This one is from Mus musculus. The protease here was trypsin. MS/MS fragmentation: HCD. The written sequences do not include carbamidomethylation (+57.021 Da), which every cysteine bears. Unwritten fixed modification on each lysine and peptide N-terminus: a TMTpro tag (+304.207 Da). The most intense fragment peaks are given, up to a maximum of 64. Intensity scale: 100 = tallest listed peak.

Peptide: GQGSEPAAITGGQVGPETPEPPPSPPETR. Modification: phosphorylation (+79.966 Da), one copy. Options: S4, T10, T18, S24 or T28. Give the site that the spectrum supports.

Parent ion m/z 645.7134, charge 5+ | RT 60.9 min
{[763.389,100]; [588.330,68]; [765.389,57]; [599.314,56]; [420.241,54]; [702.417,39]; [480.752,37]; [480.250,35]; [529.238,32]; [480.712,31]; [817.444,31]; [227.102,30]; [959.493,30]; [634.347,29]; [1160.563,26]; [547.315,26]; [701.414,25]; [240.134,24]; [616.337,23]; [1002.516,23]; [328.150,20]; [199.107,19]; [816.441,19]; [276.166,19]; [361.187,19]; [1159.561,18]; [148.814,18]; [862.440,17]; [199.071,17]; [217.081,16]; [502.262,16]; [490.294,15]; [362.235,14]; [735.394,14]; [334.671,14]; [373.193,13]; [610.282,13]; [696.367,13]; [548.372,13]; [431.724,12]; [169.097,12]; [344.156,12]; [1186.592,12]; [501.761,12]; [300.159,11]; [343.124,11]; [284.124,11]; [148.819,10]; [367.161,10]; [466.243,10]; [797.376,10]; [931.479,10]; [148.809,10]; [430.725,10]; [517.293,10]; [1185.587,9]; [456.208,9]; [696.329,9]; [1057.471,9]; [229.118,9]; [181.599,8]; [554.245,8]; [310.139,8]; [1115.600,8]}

The modification is placed on S24, which gives GQGSEPAAITGGQVGPETPEPPPS[+79.9663]PPETR. Checked against y_2 at 276.166, y_4 at 502.262 and y_5 at 599.314: S24 fits, no fit for T28. On the basis of y_8++ at 480.712, y_9++ at 529.238 and y_9 at 1057.471, the site that fits is S24, not T18. The evidence from y_8++ at 480.712, y_9++ at 529.238 and y_9 at 1057.471 fits S24 and not T10.

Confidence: high, 99%
Assigned peaks: {"int. PA": 169.097, "int. SE-H2O": 199.071, "int. TP": 199.107, "int. SE": 217.081, "int. EP": 227.102, "int. PAA": 240.134, "y_2": 276.166, "int. GPE": 284.124, "y_5++": 300.159, "int. PET-H2O": 310.139, "int. PET": 328.150, "y_6-H3PO4++": 334.671, "int. TGGQ": 344.156, "b_1": 362.235, "y_8-H3PO4++": 431.724, "y_9-H3PO4++": 480.250, "y_8++": 480.712, "y_9-H3PO4++ 13C": 480.752, "b_2": 490.294, "y_4": 502.262, "y_9++": 529.238, "b_3": 547.315, "int. PETPE": 554.245, "y_5": 599.314, "b_4-H2O": 616.337, "b_4": 634.347, "a_5": 735.394, "b_5": 763.389, "y_7-H3PO4": 765.389, "y_8-H3PO4": 862.440, "b_7": 931.479, "y_9-H3PO4": 959.493, "b_8": 1002.516, "y_9": 1057.471, "b_9": 1115.600, "y_11-H3PO4": 1185.587, "y_11-H3PO4 13C": 1186.592}